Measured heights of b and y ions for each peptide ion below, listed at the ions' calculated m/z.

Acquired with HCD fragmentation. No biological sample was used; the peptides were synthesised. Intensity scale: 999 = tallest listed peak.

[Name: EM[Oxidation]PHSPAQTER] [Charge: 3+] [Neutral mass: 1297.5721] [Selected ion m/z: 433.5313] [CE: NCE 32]
              m/z RelativeIntensity               Ion
          175.119               538                y1
          351.182               229              y6^2
          405.209               999                y3
          498.216               209              b9^2
          533.268               797                y4
          604.305               433                y5
          701.358               526                y6
          788.390               537                y7

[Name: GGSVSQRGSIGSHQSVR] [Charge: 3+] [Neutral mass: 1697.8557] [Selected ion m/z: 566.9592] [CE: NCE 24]
              m/z RelativeIntensity               Ion
          115.050                14                b2
          175.119               117                y1
          202.082                84                b3
          301.151                43                b4
          313.672               180              y5^2
          357.188                85              y6^2
          361.219               102                y3
          385.699               293              y7^2
          408.702                86              b9^2
          442.241               136              y8^2
          489.278               247                y4
          514.268                36             y10^2
          592.318               112             y11^2
          605.800               256             b13^2
          626.337               168                y5
          656.347               176             y12^2
          669.829               134             b14^2
          699.863               999             y13^2
          713.369               115                y6
          749.398               148             y14^2
          762.879               132             b16^2
          770.390               345                y7
          792.914               135             y15^2
          816.396               102                b9
          929.480               141               b10
          986.501                35               b11
         1073.533                38               b12

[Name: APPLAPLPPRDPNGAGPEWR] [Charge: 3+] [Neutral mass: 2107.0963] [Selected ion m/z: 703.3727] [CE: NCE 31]
              m/z RelativeIntensity               Ion
          169.097               126                b2
          175.119                65                y1
          266.150                50                b3
          361.198                67                y2
          379.234               136                b4
          450.271               139                b5
          724.855               181             y13^2
          781.397                26             y14^2
          829.924               999             y15^2
          865.442               317             y16^2
          921.984               106             y17^2
          970.510               909             y18^2
          983.469               139                y9

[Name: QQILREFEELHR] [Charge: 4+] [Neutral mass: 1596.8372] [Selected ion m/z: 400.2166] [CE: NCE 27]
              m/z RelativeIntensity               Ion
          156.593               244              y2^2
          175.119               348                y1
          213.135               490              y3^2
          257.124                30                b2
          277.656                56              y4^2
          312.178               999                y2
          342.177                15              y5^2
          372.525               530              y8^3
          410.219               952              y9^3
          415.711                64              y6^2
          425.262               559                y3
          447.914               333             y10^3
          475.249                43             b11^3
          480.233                14              y7^2
          554.305               402                y4
          558.283               224              y8^2
          614.825               494              y9^2
          671.367               112             y10^2
          683.347               177                y5
          735.397                16             y11^2
          830.416                41                y6

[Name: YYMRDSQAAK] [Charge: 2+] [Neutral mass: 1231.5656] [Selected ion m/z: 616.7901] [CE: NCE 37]
              m/z RelativeIntensity               Ion
          147.113               999                y1
          218.150               509                y2
          289.187               125                y3
          327.134                95                b2
          729.302               156                b5
          816.334               103                b6
          906.446               153                y8
          944.393               634                b7
         1015.430               601                b8
         1086.467               125                b9

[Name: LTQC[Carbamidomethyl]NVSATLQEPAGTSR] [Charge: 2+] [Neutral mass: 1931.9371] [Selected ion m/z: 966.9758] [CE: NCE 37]
              m/z RelativeIntensity               Ion
          175.119               103                y1
          215.139                21                b2
          262.151                55                y2
          343.198                28                b3
          420.220               106                y4
          491.257                17                y5
          503.228                27                b4
          588.310               973                y6
          716.340                18                b6
          717.353               191                y7
          845.411               200                y8
          958.495               241                y9
         1059.543               351               y10
         1130.580               295               y11
         1217.612               999               y12
         1316.680               207               y13
         1430.723               144               y14
         1590.754               107               y15

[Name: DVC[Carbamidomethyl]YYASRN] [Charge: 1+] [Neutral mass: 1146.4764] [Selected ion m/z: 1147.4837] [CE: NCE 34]
              m/z RelativeIntensity               Ion
          133.061                13                y1
          215.103                90                b2
          289.162                64                y2
          375.133               999                b3
          376.194                66                y3
          538.197               426                b4
          610.294                74                y5
          701.260               190                b5
          772.297               115                b6
          773.358                87                y6
          859.329                32                b7
          933.388                50                y7
         1015.430               513                b8
         1032.457               798                y8

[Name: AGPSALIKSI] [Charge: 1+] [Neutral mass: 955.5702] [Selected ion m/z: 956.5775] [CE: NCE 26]
              m/z RelativeIntensity               Ion
          313.151                39                b4
          347.229               204                y3
          384.188               190                b5
          460.313               200                y4
          497.272               984                b6
          573.397               103                y5
          610.356               999                b7
          644.434                49                y6
          738.451               284                b8
          825.483               533                b9
          828.519                90                y8
          885.540                13                y9

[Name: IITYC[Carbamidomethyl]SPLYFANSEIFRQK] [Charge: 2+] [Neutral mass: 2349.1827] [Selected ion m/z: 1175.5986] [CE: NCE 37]
              m/z RelativeIntensity               Ion
          147.113               154                y1
          227.175               679                b2
          275.171               132                y2
          328.223               333                b3
          578.341               135                y4
          691.425               258                y5
          907.500               137                y7
         1021.543               353                y8
         1092.580               485                y9
         1111.549               165                b9
         1239.648               725               y10
         1402.711               420               y11
         1612.848               999               y13
         1699.880               462               y14
         1859.911               268               y15

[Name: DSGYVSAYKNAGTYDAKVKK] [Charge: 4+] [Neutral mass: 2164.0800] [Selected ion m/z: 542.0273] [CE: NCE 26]
              m/z RelativeIntensity               Ion
          147.113                93                y1
          203.066               370                b2
          260.088                46                b3
          275.208                22                y2
          287.208               115              y5^2
          344.721                 9              y6^2
          374.276                21                y3
          423.151                60                b4
          426.253                39              y7^2
          441.586                16             y12^3
          476.777                31              y8^2
          495.940                42             y13^3
          502.371                16                y4
          505.287                92              y9^2
          519.619                63             y14^3
          522.219                17                b5
          540.806                45             y10^2
          548.630               573             y15^3
          573.408                36                y5
          581.653               694             y16^3
          597.828                83             y11^2
          636.007               231             y17^3
          655.014               999             y18^3
          661.875                51             y12^2
          684.025                80             y19^3
          688.435                45                y6
          743.407                77             y13^2
          778.925                71             y14^2
          822.441               301             y15^2
          851.499                30                y7
          871.975               105             y16^2
         1009.568                16                y9
         1194.648                13               y11

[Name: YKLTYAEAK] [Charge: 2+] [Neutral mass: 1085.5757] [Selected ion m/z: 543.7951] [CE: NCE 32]
              m/z RelativeIntensity               Ion
          147.113               136                y1
          218.150               223                y2
          292.166               323                b2
          347.193                90                y3
          405.250               153                b3
          418.230               126                y4
          462.263               257              y8^2
          506.297                23                b4
          581.293               159                y5
          669.361                13                b5
          682.341               455                y6
          740.398                16                b6
          795.425               999                y7
          869.440                30                b7
          923.520                77                y8
          940.477                17                b8

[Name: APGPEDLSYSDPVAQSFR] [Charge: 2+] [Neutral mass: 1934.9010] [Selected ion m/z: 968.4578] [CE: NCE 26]
              m/z RelativeIntensity               Ion
          169.097                81                b2
          175.119                65                y1
          226.119                12                b3
          322.187                51                y2
          409.219               132                y3
          452.214                73                b5
          537.278               102                y4
          567.241               150                b6
          608.315               207                y5
          680.325               189                b7
          707.383                85                y6
          767.357                82                b8
          804.436               999                y7
          855.902               213             y15^2
          884.413               414             y16^2
          919.463               168                y8
          930.420               109                b9
          932.939               633             y17^2
         1006.495               315                y9
         1017.452                43               b10
         1132.479               483               b11
         1169.559               220               y10
         1256.591               392               y11
         1328.600                35               b13
         1369.675               127               y12
         1484.702                46               y13
         1767.818                19               y16